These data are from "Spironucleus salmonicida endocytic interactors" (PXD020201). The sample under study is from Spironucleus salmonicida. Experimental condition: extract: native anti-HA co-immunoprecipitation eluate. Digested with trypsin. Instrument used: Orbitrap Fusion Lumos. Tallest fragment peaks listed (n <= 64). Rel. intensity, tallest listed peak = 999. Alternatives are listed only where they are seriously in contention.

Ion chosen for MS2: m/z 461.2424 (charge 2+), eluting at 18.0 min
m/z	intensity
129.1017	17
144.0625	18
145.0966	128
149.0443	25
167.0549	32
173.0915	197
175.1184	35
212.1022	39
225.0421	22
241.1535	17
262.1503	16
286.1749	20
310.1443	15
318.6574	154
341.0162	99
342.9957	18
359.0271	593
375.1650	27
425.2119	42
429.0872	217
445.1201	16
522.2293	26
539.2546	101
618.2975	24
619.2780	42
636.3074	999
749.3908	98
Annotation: 175.1184: y1 +R | 262.1503: y2 +S | 425.2119: y3 +Y | 539.2546: y4 +N | 636.3074: y5 +P | 318.6574: y5++ | 749.3908: y6 +I | 173.0915: b2 +TA | 286.1749: b3 +I | 522.2293: y4-NH3 | 618.2975: y5-H2O | 619.2780: y5-NH3 | 310.1443: y5-NH3++ | 145.0966: a2 | 212.1022: int. PN | 375.1650: int. PNY
Proposed sequence: TAIPNYSR (very high)
Molecular formula: C40H64N12O13
Precursor mass error: -1.4 ppm
Explained intensity: 65%
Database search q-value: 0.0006
Precursor neutral mass: 920.470 Da